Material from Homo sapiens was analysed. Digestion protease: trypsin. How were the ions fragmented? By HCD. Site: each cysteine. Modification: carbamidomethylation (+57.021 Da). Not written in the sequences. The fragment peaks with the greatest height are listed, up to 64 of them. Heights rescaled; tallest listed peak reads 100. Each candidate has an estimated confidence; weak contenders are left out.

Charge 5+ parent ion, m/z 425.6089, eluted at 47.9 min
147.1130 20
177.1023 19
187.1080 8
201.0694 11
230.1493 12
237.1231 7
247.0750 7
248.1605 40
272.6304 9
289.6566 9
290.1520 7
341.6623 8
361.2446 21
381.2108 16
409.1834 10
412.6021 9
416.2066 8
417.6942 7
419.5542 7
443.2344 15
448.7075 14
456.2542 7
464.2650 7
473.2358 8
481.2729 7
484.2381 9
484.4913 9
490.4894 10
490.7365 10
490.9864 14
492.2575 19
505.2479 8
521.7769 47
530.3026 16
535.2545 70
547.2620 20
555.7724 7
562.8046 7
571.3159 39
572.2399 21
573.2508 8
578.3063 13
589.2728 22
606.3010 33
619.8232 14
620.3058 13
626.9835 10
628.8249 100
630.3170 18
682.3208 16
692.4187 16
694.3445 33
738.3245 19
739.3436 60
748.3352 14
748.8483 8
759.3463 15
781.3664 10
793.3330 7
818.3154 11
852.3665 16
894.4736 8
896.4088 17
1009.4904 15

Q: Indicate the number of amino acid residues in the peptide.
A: It contains 17 residues.

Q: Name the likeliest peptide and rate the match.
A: MNARTYMDVMREQHLTK (prob. 0.99)

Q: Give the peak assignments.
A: 147.1130 y1, 248.1605 y2, 361.2446 y3, 456.2542 y7²⁺, 521.7769 y8²⁺, 571.3159 y9²⁺, 381.2108 y9³⁺, 628.8249 y10²⁺, 419.5542 y10³⁺, 694.3445 y11²⁺, 626.9835 y15³⁺, 230.1493 y2-H2O, 481.2729 y4-NH3, 894.4736 y7-NH3, 619.8232 y10-H2O²⁺, 620.3058 y10-NH3²⁺, 443.2344 internal NART, 492.2575 internal ARTY